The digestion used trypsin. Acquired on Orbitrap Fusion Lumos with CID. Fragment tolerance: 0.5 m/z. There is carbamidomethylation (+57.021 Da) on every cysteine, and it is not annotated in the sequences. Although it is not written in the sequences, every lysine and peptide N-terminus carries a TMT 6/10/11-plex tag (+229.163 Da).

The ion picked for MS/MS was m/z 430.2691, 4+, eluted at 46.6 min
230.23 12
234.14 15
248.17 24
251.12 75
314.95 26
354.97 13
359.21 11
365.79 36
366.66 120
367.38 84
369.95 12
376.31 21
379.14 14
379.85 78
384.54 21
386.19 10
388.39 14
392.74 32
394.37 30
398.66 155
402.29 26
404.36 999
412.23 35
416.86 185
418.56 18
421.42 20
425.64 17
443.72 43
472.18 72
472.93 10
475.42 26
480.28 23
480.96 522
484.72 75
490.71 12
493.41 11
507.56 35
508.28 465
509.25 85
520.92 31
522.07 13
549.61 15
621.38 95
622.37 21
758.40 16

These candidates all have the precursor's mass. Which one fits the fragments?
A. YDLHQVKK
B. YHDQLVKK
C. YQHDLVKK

A
Looking at matched b and y ions, we get 14 for A, 7 for B and 8 for C.

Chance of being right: 0.99
Peaks accounted for: 376.31 -> y1+, 367.38 -> y2++, 416.86 -> y3++, 480.96 -> y4++, 366.66 -> y5+++, 404.36 -> y6+++, 508.28 -> b2+, 621.38 -> b3+, 379.85 -> b4++, 443.72 -> b5++, 480.28 -> a2+, 509.25 -> b2+ M+1, 622.37 -> b3+ M+1